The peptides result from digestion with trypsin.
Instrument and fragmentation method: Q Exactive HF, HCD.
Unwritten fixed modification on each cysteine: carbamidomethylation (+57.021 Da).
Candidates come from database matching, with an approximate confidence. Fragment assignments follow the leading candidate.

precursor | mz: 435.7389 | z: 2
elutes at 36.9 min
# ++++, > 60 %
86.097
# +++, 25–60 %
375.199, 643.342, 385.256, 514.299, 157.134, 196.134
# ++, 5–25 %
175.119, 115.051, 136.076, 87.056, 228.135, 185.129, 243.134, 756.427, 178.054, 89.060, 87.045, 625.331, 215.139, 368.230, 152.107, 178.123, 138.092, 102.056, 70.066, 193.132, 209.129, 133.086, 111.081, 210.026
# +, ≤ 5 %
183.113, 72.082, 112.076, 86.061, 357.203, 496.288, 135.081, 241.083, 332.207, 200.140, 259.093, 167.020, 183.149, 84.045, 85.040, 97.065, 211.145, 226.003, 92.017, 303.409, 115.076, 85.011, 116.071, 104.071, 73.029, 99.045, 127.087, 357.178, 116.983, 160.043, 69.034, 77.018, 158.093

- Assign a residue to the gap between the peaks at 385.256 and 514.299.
  The distance between the peaks is 129.043, which fits the residue mass of glutamate (E), 129.043.

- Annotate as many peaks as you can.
  175.119 -> y1 +R | 385.256 -> y3 +PI | 514.299 -> y4 +E | 643.342 -> y5 +E | 756.427 -> y6 +L | 115.051 -> b1 +(carb)-A | 228.135 -> b2 +L | 357.178 -> b3 +E | 158.093 -> y1-NH3 | 368.230 -> y3-NH3 | 496.288 -> y4-H2O | 625.331 -> y5-H2O | 87.056 -> a1 | 200.140 -> a2 | 183.149 -> int PI-CO | 211.145 -> int PI | 215.139 -> int LE-CO | 241.083 -> int EE-H2O | 243.134 -> int LE | 259.093 -> int EE | 70.066 -> P immonium | 84.045 -> E-H2O immonium | 86.097 -> L/I immonium | 102.056 -> E immonium

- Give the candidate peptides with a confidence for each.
  (carb)-ALEEPIR (90%)